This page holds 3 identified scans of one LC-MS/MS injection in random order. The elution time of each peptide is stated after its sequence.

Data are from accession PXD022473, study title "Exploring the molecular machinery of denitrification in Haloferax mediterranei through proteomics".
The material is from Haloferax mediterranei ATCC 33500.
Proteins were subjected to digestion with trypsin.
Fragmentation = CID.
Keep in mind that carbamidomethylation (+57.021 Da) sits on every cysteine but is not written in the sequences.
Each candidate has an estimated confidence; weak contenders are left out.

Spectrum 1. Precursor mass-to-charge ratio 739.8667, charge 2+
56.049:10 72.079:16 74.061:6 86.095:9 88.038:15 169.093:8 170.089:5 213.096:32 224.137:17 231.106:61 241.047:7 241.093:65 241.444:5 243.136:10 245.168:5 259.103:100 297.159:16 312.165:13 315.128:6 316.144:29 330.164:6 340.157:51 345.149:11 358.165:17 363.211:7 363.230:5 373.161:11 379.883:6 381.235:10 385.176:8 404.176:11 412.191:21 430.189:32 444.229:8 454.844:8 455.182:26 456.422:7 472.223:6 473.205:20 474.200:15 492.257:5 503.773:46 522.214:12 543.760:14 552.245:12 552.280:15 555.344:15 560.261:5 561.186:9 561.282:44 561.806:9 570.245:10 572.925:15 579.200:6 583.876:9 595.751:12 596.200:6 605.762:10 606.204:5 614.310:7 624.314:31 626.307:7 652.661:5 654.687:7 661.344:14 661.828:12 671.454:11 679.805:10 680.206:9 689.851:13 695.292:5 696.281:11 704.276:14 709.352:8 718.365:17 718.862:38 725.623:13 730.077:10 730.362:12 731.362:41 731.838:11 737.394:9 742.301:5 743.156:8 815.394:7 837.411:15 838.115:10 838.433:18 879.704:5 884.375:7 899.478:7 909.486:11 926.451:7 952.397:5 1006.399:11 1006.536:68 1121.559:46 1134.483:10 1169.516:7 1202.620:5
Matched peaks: 72.08 imm V, 74.06 imm T, 86.10 imm L/I, 88.04 imm D, 231.11 a3, 241.09 b3-H2O, 259.10 b3, 340.16 b4-H2O, 358.17 b4, 455.18 b5-H2O, 473.21 b5, 492.26 y4-H2O, 503.77 y9++, 552.25 b6-H2O, 552.28 y10-H2O++, 561.28 y10++, 570.25 b6, 624.31 y5, 661.34 y12++, 689.85 y13++, 731.36 p-NH3++, 737.39 y6, 837.41 b9-H2O, 838.43 y7, 909.49 y8, 1006.54 y9, 1121.56 y10, 1202.62 y11-H2O
Candidates, best first:
* (carb)-GGTVDPATLNEHPK [85%]
Recorded at 37.1 min

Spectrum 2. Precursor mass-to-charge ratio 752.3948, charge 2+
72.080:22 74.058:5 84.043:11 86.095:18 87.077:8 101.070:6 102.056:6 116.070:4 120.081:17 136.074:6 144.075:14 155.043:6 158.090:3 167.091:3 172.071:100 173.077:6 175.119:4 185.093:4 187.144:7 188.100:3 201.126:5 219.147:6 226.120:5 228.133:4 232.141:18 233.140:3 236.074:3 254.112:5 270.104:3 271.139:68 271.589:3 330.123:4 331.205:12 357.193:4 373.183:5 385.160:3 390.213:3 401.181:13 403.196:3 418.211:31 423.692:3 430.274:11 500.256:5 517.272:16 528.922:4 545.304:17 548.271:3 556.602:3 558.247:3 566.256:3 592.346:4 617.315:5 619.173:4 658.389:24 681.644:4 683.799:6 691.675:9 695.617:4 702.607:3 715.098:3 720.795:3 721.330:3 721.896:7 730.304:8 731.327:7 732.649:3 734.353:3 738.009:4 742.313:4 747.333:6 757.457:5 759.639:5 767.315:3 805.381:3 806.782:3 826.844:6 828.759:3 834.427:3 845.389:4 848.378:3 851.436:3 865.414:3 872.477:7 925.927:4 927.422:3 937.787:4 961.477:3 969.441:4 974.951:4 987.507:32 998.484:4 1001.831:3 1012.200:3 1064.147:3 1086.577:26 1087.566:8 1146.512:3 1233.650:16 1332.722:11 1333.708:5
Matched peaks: 72.08 imm V, 84.04 imm Q-NH3, 86.10 imm L/I, 101.07 imm Q, 120.08 imm F, 144.08 a1, 158.09 y1-NH3, 172.07 b1, 173.08 b1 13C, 175.12 y1, 232.14 y2, 254.11 b2-NH3, 271.14 b2, 331.21 y3, 390.21 a3, 401.18 b3-NH3, 418.21 b3, 430.27 y4, 500.26 b4-NH3, 517.27 b4, 545.30 y5, 617.32 y11++, 658.39 y6, 730.30 b6-NH3, 747.33 b6, 757.46 y7, 872.48 y8, 987.51 y9, 1086.58 y10, 1233.65 y11, 1332.72 y12
Candidates, best first:
* (carb)-QVFVDDVLDVVGR [90%]
Recorded at 119.8 min

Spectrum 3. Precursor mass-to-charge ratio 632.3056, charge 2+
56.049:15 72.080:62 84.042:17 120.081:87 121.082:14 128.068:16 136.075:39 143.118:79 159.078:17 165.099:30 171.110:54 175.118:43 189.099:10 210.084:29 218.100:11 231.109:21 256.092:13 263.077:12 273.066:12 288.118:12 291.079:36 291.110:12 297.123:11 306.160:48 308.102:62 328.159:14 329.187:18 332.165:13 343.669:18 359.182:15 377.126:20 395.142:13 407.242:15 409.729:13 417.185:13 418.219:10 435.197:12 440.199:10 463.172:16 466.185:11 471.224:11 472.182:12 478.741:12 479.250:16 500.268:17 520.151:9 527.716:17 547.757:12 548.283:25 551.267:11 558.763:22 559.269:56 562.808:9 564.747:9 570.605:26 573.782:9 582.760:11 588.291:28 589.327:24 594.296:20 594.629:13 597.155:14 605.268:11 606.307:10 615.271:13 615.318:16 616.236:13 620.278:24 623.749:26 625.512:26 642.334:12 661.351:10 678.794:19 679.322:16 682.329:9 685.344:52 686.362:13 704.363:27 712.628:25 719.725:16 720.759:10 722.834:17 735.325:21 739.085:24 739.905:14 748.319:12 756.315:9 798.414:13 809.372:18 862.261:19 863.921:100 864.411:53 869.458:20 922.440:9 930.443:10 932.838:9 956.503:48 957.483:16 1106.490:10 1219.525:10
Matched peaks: 120.08 imm F, 121.08 imm F 13C, 175.12 y1, 306.16 y2, 308.10 b2, 377.13 b3-H2O, 395.14 b3, 417.19 y3-H2O, 435.20 y3, 548.28 y4, 558.76 y9++, 685.34 y5, 798.41 y6, 869.46 y7, 956.50 y8
Candidates, best first:
* FCSALHLEMR [99%]
Recorded at 55.7 min